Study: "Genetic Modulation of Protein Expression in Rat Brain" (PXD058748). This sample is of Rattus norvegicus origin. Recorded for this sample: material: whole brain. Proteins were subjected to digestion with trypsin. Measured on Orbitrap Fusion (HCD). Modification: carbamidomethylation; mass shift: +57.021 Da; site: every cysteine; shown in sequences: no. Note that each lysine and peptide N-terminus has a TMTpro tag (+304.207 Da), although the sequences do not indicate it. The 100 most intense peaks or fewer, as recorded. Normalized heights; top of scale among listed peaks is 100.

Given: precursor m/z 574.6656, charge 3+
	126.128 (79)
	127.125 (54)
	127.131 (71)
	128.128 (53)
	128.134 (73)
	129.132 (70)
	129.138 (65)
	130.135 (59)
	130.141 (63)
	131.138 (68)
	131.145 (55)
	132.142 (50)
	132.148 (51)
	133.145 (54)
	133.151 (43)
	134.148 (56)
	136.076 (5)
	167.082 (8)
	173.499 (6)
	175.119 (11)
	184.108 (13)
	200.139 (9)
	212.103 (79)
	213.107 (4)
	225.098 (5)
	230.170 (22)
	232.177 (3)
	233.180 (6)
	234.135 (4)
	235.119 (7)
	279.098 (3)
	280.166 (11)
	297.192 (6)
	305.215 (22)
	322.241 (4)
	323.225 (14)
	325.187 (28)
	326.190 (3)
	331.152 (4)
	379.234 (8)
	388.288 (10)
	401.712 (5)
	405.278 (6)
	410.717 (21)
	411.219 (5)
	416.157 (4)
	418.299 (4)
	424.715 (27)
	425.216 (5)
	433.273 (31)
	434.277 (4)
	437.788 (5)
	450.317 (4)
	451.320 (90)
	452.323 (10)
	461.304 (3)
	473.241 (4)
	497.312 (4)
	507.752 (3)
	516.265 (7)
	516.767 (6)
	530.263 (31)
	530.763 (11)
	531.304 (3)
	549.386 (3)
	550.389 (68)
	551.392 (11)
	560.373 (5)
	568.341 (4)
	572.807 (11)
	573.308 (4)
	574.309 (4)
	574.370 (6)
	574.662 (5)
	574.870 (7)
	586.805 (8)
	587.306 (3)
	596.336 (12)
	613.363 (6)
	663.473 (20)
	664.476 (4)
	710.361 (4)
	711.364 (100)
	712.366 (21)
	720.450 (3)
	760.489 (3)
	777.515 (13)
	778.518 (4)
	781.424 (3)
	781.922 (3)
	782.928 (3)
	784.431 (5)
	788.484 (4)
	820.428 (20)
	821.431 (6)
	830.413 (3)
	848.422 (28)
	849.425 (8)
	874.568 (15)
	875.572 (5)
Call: QYDHPNIVK (99%)
Modified residues: only the fixed ones
Theoretical neutral mass: 1720.9757 Da
Precursor mass error: -0.5 ppm
Neutral mass: 1720.975 Da
Stretches of unproven order: none
Peak labels:
- b3, 711.364
- y1, 451.320
- int PN, 212.103
- reporter, 126.128
- reporter, 128.134
- reporter, 127.131
- reporter, 129.132
- reporter, 131.138
- y2, 550.389
- reporter, 129.138
- reporter, 130.141
- reporter, 130.135
- reporter, 134.148
- reporter, 131.145
- reporter, 127.125
- reporter, 133.145
- reporter, 128.128
- reporter, 132.148
- reporter, 132.142
- reporter, 133.151
- b1, 433.273
- b6++, 530.263
- int PNI, 325.187
- b4, 848.422
- b4++, 424.715
- intact tag, 305.215
- b3 13C, 712.366
- y3, 663.473
- a4, 820.428
- y5, 874.568
- y4, 777.515
- int PN-CO, 184.108
- b2, 596.336
- b6++ 13C, 530.763
- y2 13C, 551.392
- y1 13C, 452.323
- b7++, 586.805
- b4 13C, 849.425
- int HP, 235.119
- a4 13C, 821.431
- a1, 405.278
- y5++, 437.788
- Imm-Y, 136.076
- precursor+++, 574.662
- b4++ 13C, 425.216
- y5 13C, 875.572
- int PN 13C, 213.107
- b5++, 473.241
- a2, 568.341
- int YDH, 416.157
- y4 13C, 778.518
- b1 13C, 434.277
- y3 13C, 664.476
- int PNI 13C, 326.190
- y4-NH3, 760.489
- int YD, 279.098
- b4-H2O, 830.413
- b7++ 13C, 587.306